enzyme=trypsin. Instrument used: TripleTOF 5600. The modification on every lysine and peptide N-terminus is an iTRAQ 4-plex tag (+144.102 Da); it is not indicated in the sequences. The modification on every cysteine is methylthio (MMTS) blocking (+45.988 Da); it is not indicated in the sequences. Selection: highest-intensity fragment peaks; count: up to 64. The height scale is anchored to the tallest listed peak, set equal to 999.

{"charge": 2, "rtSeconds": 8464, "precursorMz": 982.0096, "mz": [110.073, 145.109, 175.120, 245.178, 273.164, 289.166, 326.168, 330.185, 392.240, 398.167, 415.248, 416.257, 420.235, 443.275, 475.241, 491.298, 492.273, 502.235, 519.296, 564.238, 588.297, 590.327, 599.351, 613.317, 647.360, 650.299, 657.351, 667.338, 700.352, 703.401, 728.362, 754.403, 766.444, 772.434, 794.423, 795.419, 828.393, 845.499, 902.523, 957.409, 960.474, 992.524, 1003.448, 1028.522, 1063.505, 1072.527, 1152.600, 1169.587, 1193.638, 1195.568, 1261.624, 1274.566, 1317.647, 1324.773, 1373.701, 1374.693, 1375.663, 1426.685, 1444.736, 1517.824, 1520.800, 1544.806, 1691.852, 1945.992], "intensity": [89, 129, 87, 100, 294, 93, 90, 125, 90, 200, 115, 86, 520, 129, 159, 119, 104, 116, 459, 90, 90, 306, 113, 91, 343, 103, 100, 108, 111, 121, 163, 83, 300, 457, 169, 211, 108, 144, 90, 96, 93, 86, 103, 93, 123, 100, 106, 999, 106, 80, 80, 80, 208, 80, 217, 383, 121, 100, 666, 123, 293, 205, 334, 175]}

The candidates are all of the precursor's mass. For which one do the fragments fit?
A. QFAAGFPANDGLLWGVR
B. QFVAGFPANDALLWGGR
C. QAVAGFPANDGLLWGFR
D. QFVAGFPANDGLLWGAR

The answer is B, QFVAGFPANDALLWGGR. How many b and y ions does each candidate match? 3 for A, 12 for B, 3 for C and 10 for D.

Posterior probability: 99%
Peak annotations: whole tag (145.109), y1 (175.120), a1 (245.178), b1 (273.164), y3 (289.166), a2 (392.240), int PAND (398.167), b2 (420.235), y4 (475.241), b3 (519.296), b5 (647.360), y7 (772.434), b6 (794.423), y11-17 (1152.600), y11 (1169.587), y13 (1373.701), y14 (1444.736)